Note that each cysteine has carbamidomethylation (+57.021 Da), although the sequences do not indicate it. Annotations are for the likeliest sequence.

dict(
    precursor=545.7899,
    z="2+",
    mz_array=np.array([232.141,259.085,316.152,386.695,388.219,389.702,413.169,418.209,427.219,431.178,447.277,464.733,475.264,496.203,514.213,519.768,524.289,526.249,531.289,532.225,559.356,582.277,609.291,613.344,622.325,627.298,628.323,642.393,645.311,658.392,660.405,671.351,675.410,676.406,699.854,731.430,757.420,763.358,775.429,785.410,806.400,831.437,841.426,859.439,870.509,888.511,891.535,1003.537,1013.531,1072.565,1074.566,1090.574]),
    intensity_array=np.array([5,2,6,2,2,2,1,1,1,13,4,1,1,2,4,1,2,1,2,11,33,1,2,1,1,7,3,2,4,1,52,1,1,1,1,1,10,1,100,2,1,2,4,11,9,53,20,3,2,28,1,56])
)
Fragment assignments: 232.141 y2, 559.356 y4, 660.405 y5, 775.429 y6, 388.219 y6(2+), 888.511 y7, 1003.537 y8, 316.152 b3, 431.178 b4, 532.225 b5, 645.311 b6, 859.439 b7, 642.393 y5-H2O, 757.420 y6-H2O, 870.509 y7-H2O, 413.169 b4-H2O, 514.213 b5-H2O, 627.298 b6-H2O, 841.426 b7-H2O, 1090.574 parent
Ranking: {"SDLDTLK[hydroxyisobutyryl]GR": "90%"}
Elemental formula: C45H79N13O18
Precursor error: -1.2 ppm
Cleavages seen: 7 of 8
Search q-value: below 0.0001
Protein match: Triokinase/FMN cyclase (Tkfc, Q8VC30)
Location: 40-48
Organism: Mus musculus
Order taken from the database: G8-R9

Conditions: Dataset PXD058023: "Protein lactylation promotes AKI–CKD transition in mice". This one is from Mus musculus. The study asks whether protein lactylation drives the transition from acute kidney injury to chronic kidney disease in mice. Severe and moderate ischemic AKI models (35 or 25 min bilateral renal ischemia) were compared, and the lactylome of kidney tissue was profiled over time after injury. Sample details: material: kidney. Peptides were produced with trypsin as the protease. Note that the instrument was timsTOF Pro. Where isotope peaks gave a fragment's charge, it was converted to its singly charged m/z.